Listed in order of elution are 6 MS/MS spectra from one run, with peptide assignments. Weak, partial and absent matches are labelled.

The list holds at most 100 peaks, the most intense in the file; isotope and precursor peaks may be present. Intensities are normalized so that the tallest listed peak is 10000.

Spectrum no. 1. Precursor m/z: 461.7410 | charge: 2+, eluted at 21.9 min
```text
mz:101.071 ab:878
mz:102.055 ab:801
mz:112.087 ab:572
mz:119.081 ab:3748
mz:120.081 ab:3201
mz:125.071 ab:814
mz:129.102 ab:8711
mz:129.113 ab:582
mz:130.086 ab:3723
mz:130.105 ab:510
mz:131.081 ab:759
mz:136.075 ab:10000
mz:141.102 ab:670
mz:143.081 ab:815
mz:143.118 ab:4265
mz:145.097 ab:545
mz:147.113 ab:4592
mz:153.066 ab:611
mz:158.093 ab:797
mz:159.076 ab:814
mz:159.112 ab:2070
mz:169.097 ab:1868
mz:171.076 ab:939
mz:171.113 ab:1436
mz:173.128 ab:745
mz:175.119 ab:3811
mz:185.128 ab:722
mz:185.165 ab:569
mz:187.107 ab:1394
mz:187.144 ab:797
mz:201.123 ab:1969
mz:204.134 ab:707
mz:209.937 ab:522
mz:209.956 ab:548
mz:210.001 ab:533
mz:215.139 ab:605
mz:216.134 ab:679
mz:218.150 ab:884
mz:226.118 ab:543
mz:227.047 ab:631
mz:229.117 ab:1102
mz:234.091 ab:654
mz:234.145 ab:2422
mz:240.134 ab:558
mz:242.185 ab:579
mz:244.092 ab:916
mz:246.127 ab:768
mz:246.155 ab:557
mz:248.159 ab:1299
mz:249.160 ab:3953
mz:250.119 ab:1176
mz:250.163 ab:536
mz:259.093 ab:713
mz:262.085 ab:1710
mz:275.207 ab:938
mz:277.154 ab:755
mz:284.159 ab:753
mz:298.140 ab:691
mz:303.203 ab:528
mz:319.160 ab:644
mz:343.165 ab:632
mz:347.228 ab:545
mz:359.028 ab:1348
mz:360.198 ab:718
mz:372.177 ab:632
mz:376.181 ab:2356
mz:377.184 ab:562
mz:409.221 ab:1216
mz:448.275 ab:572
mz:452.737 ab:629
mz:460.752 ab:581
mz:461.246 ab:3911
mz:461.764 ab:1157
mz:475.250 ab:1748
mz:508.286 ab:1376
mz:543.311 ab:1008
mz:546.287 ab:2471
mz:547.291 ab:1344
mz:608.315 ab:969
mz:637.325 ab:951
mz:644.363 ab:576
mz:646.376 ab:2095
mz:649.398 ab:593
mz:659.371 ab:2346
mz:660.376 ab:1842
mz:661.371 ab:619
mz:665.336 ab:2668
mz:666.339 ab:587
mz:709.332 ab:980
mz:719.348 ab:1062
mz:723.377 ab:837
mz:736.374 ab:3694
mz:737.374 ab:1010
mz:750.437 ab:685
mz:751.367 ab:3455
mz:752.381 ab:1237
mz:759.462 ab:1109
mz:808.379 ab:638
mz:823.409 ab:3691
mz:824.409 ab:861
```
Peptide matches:
- AVNEVYAR isolated at M+1 | probable, 90%
Theoretical neutral mass: 920.4716 Da | Cleavages seen: 6 of 7 | Measured neutral mass: 921.467 Da (M+1 peak) | Residues whose order the peaks leave open: A1-V2
Peaks accounted for:
| m/z | ion |
|---|---|
| 175.119 | y1 |
| 246.155 | y2 |
| 409.221 | y3 |
| 508.286 | y4 |
| 637.325 | y5 |
| 751.367 | y6 |
| 171.113 | b2 |
| 158.093 | y1-NH3 |
| 143.118 | a2 |
| 452.737 | parent-NH3²⁺ |
| 102.055 | imm(E) |
| 112.087 | imm(R-NH3) |
| 129.113 | imm(R) |
| 136.075 | imm(Y) |

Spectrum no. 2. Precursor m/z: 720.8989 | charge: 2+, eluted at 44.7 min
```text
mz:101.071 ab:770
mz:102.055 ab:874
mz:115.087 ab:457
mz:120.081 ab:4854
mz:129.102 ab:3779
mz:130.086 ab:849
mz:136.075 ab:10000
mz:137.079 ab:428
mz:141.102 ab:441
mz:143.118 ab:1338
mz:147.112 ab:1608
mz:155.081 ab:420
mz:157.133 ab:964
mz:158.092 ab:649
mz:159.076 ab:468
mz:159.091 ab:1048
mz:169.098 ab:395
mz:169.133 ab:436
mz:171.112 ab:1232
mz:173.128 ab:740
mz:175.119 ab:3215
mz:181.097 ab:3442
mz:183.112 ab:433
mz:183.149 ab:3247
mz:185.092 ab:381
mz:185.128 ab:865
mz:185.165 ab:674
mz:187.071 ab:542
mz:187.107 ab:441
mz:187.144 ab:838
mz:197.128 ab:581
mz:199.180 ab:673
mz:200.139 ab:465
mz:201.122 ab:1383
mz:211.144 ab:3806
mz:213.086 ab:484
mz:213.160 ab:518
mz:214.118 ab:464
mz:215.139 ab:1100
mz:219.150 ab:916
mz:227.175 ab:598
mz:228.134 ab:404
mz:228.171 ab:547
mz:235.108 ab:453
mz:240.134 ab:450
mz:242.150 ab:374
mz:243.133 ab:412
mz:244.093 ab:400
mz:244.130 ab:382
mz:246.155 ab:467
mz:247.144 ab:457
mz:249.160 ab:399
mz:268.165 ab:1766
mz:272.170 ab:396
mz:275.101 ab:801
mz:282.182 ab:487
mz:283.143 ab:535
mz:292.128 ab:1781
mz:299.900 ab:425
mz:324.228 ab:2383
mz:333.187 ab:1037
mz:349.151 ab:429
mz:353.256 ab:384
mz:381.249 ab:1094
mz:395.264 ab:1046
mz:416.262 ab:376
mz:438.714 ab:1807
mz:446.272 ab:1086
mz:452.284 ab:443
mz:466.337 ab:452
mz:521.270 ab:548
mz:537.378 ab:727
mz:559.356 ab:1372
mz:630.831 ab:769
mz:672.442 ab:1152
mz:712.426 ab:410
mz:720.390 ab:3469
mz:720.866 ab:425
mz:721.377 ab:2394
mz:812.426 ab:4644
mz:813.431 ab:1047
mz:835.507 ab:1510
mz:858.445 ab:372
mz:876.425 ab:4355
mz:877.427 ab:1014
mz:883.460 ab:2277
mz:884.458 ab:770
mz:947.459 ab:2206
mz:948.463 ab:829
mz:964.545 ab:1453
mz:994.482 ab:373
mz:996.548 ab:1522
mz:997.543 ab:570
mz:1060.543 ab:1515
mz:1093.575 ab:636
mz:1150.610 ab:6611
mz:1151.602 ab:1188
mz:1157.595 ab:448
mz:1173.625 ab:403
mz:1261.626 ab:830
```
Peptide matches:
- GLPLLAPM[Oxidation]SEIAGR | secure, 98%
Theoretical neutral mass: 1439.7806 Da | Cleavages seen: 7 of 13 | Measured neutral mass: 1439.783 Da | Residues whose order the peaks leave open: G1-L2, P7-E10, I11-G13
Peaks accounted for:
| m/z | ion |
|---|---|
| 175.119 | y1 |
| 416.262 | y4 |
| 876.425 | y8 |
| 438.714 | y8²⁺ |
| 947.459 | y9 |
| 1060.543 | y10 |
| 1173.625 | y11 |
| 171.112 | b2 |
| 268.165 | b3 |
| 381.249 | b4 |
| 158.092 | y1-NH3 |
| 812.426 | y8-CH4SO |
| 883.460 | y9-CH4SO |
| 996.548 | y10-CH4SO |
| 143.118 | a2 |
| 353.256 | a4 |
| 102.055 | imm(E) |
| 813.431 | y8-CH4SO+i |
| 877.427 | y8+i |
| 884.458 | y9-CH4SO+i |
| 948.463 | y9+i |
| 997.543 | y10-CH4SO+i |

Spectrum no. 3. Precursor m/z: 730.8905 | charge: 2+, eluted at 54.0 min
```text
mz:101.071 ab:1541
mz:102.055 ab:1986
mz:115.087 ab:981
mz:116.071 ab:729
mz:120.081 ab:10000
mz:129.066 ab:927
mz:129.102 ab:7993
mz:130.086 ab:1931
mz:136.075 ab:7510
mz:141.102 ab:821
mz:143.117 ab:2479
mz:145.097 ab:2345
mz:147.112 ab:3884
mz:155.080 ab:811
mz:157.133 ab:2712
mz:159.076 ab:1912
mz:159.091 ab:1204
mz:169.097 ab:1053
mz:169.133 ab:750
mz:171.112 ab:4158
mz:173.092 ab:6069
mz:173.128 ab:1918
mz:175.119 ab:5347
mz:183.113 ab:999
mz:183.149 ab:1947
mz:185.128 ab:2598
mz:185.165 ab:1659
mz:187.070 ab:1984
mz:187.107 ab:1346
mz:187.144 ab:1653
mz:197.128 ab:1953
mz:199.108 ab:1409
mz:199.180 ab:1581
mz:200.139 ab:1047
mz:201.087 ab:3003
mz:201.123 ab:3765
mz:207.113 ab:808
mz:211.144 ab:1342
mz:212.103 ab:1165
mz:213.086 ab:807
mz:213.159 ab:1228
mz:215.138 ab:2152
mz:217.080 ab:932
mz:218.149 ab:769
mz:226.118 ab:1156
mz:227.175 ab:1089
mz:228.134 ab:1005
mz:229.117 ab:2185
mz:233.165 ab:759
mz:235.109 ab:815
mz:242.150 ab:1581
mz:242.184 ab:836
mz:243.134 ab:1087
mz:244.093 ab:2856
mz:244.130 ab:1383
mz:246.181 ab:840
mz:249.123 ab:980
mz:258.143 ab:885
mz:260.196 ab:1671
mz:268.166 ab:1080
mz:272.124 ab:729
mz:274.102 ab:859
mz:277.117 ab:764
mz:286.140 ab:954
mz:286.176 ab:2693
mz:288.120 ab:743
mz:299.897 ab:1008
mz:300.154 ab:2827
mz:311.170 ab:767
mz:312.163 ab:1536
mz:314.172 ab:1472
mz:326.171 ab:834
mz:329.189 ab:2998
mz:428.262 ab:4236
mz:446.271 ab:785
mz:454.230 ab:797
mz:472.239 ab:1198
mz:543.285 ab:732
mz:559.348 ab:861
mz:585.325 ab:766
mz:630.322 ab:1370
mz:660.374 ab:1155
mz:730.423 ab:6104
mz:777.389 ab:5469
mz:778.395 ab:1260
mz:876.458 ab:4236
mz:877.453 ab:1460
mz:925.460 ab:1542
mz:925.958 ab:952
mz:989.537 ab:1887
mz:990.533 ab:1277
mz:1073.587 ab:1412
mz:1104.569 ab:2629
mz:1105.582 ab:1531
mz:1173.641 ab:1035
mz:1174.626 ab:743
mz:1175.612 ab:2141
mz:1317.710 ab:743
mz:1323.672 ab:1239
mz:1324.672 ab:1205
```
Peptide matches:
- TALADLVFSDVPGR | secure, 99%
Theoretical neutral mass: 1459.7671 Da | Cleavages seen: 11 of 13 | Measured neutral mass: 1459.766 Da | Residues whose order the peaks leave open: T1-A2, P12-G13
Peaks accounted for:
| m/z | ion |
|---|---|
| 175.119 | y1 |
| 329.189 | y3 |
| 428.262 | y4 |
| 543.285 | y5 |
| 630.322 | y6 |
| 777.389 | y7 |
| 876.458 | y8 |
| 989.537 | y9 |
| 1104.569 | y10 |
| 1175.612 | y11 |
| 173.092 | b2 |
| 286.176 | b3 |
| 472.239 | b5 |
| 585.325 | b6 |
| 312.163 | y3-NH3 |
| 155.080 | b2-H2O |
| 268.166 | b3-H2O |
| 454.230 | b5-H2O |
| 145.097 | a2 |
| 300.154 | int LAD |
| 120.081 | imm(F) |
| 778.395 | y7+i |
| 990.533 | y9+i |

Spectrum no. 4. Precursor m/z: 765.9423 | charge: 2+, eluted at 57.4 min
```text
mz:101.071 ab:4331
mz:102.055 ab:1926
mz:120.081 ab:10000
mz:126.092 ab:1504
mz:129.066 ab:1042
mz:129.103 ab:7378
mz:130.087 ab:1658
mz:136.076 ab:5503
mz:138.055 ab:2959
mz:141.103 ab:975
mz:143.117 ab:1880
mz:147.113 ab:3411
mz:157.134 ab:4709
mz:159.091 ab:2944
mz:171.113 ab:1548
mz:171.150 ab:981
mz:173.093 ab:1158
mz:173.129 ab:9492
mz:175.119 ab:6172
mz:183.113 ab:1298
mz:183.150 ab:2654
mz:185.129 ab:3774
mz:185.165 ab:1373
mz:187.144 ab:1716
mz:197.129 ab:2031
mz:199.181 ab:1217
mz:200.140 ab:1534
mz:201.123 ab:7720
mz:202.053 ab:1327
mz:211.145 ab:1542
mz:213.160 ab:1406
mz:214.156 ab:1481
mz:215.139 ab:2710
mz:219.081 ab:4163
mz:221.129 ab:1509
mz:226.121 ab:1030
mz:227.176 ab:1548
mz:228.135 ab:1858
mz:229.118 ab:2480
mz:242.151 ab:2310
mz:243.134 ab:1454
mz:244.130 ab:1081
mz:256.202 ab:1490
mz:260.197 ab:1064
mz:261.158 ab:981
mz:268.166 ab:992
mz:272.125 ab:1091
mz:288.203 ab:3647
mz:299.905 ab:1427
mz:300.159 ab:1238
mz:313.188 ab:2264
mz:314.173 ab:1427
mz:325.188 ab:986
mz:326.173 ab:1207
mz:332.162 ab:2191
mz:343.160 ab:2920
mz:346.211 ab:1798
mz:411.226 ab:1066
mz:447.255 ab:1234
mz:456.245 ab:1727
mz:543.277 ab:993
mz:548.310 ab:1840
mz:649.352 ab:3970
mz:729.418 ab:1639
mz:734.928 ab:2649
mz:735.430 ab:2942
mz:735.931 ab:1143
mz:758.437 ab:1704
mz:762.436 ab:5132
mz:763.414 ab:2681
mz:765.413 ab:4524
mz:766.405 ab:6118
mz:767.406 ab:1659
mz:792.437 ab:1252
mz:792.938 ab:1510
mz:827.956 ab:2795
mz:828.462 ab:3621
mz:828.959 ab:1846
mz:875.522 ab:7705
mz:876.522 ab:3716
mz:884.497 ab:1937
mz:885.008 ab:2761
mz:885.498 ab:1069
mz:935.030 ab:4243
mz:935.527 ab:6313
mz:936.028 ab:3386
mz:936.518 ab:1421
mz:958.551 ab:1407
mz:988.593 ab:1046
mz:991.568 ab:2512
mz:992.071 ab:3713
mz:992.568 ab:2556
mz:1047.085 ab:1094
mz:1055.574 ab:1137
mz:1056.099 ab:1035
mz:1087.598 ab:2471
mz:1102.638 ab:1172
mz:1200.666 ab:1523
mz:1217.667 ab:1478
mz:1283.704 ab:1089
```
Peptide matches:
- SILN[Deamidated]NIILTTTGAAK | probable, 95%
Theoretical neutral mass: 1529.8665 Da | Cleavages seen: 11 of 14 | Measured neutral mass: 1529.870 Da | Residues whose order the peaks leave open: S1-I2, G12-A14
Peaks accounted for:
| m/z | ion |
|---|---|
| 147.113 | y1 |
| 346.211 | y4 |
| 447.255 | y5 |
| 548.310 | y6 |
| 649.352 | y7 |
| 762.436 | y8 |
| 875.522 | y9 |
| 988.593 | y10 |
| 1102.638 | y11 |
| 1217.667 | y12 |
| 201.123 | b2 |
| 543.277 | b5 |
| 129.103 | y1-H2O |
| 130.087 | y1-NH3 |
| 200.140 | y2-H2O |
| 1200.666 | y12-NH3 |
| 183.113 | b2-H2O |
| 411.226 | b4-H2O |
| 173.129 | a2 |
| 343.160 | int LN[Deamidated]N |
| 456.245 | int ILN[Deamidated]N |
| 876.522 | y9+i |

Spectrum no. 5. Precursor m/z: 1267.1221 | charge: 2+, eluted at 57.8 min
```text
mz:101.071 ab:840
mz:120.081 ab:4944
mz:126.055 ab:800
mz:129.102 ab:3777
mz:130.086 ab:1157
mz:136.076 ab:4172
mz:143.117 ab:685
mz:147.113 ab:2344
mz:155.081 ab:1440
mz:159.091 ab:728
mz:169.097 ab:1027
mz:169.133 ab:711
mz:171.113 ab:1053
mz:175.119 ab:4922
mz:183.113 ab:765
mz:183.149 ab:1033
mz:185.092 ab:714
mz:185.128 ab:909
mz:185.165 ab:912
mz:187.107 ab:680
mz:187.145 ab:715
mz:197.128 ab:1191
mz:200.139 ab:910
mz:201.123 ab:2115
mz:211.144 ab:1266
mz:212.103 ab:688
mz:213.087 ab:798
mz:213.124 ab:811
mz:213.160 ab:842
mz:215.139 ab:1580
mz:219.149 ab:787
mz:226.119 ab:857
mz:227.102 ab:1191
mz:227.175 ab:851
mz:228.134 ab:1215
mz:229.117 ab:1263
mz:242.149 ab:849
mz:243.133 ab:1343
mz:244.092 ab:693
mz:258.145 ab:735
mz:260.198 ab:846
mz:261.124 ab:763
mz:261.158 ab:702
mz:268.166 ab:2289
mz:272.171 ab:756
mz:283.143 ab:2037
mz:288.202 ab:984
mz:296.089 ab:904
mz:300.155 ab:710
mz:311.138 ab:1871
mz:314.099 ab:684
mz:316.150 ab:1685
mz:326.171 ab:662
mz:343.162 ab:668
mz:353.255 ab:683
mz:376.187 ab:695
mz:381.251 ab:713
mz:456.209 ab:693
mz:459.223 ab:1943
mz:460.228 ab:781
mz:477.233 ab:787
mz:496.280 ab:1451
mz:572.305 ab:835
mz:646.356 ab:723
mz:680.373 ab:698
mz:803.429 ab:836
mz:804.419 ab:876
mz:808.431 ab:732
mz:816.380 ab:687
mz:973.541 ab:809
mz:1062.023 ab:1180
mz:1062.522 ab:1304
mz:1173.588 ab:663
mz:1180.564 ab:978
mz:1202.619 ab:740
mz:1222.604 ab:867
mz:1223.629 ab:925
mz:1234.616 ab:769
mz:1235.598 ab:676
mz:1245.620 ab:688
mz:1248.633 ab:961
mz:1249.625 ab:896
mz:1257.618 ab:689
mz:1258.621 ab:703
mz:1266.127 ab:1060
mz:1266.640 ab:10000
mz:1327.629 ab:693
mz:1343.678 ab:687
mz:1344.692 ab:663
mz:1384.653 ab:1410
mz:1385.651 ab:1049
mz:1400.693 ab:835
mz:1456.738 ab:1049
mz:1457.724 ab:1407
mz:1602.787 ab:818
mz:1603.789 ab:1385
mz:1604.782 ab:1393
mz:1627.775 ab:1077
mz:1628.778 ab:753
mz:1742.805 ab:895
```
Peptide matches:
- YFVPGLIDGSVGFGGEESAGASFLR isolated at M+1 | probable, 90%
Theoretical neutral mass: 2531.2333 Da | Cleavages seen: 10 of 24 | Measured neutral mass: 2532.230 Da (M+1 peak) | Residues whose order the peaks leave open: Y1-F2, P4-I7, G9-V11, G14-E17, S18-F23
Peaks accounted for:
| m/z | ion |
|---|---|
| 175.119 | y1 |
| 288.202 | y2 |
| 808.431 | y8 |
| 1180.564 | y12 |
| 1327.629 | y13 |
| 1384.653 | y14 |
| 1627.775 | y17 |
| 1742.805 | y18 |
| 1062.023 | y22²⁺ |
| 311.138 | b2 |
| 283.143 | a2 |
| 1257.618 | parent-H2O²⁺ |
| 244.092 | int GGE |
| 268.166 | int PGL |
| 381.251 | int PGLI |
| 496.280 | int PGLID |
| 120.081 | imm(F) |
| 136.076 | imm(Y) |
| 1062.522 | y22²⁺+i |
| 1385.651 | y14+i |
| 1628.778 | y17+i |

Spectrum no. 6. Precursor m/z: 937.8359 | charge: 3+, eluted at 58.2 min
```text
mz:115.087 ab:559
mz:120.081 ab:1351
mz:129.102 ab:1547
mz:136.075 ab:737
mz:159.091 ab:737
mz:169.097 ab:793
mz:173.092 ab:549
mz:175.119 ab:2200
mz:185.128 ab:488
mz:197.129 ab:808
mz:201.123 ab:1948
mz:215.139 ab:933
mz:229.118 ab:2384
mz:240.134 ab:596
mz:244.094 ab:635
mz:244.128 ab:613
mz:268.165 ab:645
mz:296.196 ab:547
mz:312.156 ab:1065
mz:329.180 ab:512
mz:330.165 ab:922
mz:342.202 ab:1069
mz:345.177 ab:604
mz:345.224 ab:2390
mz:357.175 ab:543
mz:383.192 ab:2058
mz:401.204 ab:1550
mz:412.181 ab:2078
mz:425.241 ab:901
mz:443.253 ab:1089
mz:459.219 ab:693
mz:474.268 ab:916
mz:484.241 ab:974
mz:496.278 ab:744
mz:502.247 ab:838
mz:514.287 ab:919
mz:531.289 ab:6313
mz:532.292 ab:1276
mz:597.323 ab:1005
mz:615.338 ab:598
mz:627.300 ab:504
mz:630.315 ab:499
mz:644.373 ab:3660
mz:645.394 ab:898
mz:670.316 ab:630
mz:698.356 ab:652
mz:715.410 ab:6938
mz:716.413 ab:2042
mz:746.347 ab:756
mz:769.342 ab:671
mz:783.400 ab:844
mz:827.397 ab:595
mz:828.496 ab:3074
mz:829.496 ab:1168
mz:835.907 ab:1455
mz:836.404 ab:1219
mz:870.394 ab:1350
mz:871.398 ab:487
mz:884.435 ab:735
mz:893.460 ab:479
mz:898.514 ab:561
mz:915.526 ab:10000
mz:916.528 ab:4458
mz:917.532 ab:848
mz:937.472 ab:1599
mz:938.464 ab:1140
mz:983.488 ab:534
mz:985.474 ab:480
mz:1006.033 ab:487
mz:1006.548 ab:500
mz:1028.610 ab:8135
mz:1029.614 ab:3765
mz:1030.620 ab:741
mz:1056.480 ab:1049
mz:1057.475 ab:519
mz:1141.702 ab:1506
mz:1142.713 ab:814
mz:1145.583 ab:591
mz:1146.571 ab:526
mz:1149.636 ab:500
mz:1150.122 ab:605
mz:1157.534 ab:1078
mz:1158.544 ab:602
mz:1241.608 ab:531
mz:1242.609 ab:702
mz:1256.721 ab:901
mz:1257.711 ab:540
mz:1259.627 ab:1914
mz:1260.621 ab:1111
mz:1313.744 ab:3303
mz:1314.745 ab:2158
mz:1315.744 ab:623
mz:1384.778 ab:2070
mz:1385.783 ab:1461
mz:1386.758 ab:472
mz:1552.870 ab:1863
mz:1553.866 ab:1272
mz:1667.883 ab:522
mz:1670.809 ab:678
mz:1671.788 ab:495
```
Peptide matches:
- LTEIAGLEQNWTAANIAEELIEKVR | uncertain, 55%
- anything else | uncertain, 45%
Measured neutral mass: 2810.486 Da
Peaks accounted for:
| m/z | ion |
|---|---|
| 175.119 | y1 |
| 1313.744 | y11 |
| 1384.778 | y12 |
| 215.139 | b2 |
| 197.129 | b2-H2O |
| 159.091 | imm(W) |
| 1314.745 | y11+i |
| 1315.744 | y11+2i |
| 1385.783 | y12+i |

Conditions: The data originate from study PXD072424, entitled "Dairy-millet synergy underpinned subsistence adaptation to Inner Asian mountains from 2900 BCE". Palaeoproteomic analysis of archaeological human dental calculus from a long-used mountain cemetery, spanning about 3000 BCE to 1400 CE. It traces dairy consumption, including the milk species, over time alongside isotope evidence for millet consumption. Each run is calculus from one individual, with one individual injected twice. Sample details: organism: Homo sapiens; material: dental calculus; extract: EDTA demineralization, FASP tryptic digest. The proteins underwent trypsin digestion. Spectra from Q Exactive HF.